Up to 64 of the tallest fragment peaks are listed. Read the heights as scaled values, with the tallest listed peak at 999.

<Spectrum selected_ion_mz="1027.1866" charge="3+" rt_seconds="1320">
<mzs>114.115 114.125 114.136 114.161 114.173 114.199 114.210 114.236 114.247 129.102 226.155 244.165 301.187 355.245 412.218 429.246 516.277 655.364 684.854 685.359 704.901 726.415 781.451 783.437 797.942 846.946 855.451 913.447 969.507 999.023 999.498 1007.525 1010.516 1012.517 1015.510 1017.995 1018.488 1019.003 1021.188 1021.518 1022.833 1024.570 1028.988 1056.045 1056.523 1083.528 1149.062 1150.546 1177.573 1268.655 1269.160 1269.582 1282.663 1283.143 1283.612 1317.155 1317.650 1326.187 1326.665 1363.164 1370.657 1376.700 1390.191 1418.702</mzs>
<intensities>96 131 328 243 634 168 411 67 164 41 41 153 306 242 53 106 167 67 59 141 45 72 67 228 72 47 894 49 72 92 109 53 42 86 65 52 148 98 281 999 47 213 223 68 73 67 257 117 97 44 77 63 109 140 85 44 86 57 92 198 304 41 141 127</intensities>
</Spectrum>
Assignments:
- y2, 244.165
- y3, 301.187
- y4, 429.246
- y5, 516.277
- y7, 726.415
- y8, 783.437
- y10, 969.507
- y11, 1083.528
- y14, 1370.657
- y25(2+), 1363.164
- b3, 355.245
- b7, 781.451
- b9, 1024.570
- b11(2+), 655.364
- b12(2+), 704.901
- b13(2+), 797.942
- b14(2+), 855.451
- b17(2+), 999.023
- b18(2+), 1056.045
- b20(2+), 1149.062
- b21(2+), 1177.573
- b23(2+), 1282.663
- b25(2+), 1390.191
- b26(2+), 1418.702
- y1-18, 129.102
- y2-18, 226.155
- y4-17, 412.218
- b14-17(2+), 846.946
- b24-18(2+), 1317.155
- b24-17(2+), 1317.650
- p-18(3+), 1021.188
- p-17(3+), 1021.518
Possible peptides:
1. VVRPVTEKDREVWDTGENGEGPLSQGPK | 99%
PTMs: none | Formula: C132H211N39O46 | Monoisotopic mass: 3078.5370 Da | Error: +0.3 ppm | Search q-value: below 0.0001 | From protein: Acetyltransferase (Amuc_0384, B2UNB1) | Organism: Akkermansia muciniphila | Order not fixed by the main ion series: V1-R3, P4-E7, K8-D9, R10-E11, T15-E17, G19-E20, P22-L23, P27-K28

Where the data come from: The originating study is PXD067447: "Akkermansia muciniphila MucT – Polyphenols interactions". The sample analysed here came from Akkermansia muciniphila ATCC BAA-835. Sample details: strain: MucT (ATCC BAA-835); material: cells; medium: basal medium; treatment: vehicle control; time: 21 h. Digestion protease: trypsin. The peptide ions were fragmented by HCD; the mass spectrometer was Orbitrap Exploris 480.